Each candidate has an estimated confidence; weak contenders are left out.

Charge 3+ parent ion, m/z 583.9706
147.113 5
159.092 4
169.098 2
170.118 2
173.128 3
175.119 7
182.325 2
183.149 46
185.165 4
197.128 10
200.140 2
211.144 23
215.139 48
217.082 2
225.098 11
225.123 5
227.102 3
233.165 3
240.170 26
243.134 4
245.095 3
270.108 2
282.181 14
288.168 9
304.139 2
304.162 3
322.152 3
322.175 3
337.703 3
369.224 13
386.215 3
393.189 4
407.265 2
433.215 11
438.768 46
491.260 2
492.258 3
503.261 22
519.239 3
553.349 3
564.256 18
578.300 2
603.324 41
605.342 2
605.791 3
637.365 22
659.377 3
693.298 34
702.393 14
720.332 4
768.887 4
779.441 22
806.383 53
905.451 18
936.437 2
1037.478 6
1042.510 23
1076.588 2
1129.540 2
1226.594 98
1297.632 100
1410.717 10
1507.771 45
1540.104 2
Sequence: ELPIAPSHVLEMSGNR [0.99]
PTMs: none
Formula: C75H124N22O24S
Intensity explained: 72%
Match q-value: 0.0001
Source protein: RNA-binding protein 33 (Rbm33, Q9CXK9)
Protein positions: 761-776
Measured neutral mass: 1748.890 Da
Residues the ladder does not order: E1-L2, S13-N15
Fragment ions: 169.098 internal AP, 175.119 y1, 183.149 internal LP-28, 211.144 internal LP, 215.139 a2, 225.098 internal SH, 225.123 b2-18, 243.134 b2, 282.181 internal PIA, 304.139 internal PSH-18, 322.152 internal PSH, 322.175 b3-18, 393.189 internal APSH, 433.215 y4, 503.261 y14^3, 564.256 y5, 578.300 parent-17^3, 603.324 internal PIAPSH, 693.298 y6, 806.383 y7, 905.451 y8, 1042.510 y9, 1129.540 y10, 1226.594 y11, 1297.632 y12, 1410.717 y13, 1507.771 y14

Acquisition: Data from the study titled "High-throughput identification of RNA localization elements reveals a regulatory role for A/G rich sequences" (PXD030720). The biological source of the sample is Mus musculus. Sample conditions: material: RNA pull-down eluate from differentiated neuronal cell lysate; extract: desthiobiotinylated RNA affinity purification. Digest: trypsin. Acquisition was done on Q Exactive HF. The software merged each recognised isotope cluster into one peak at charge 1.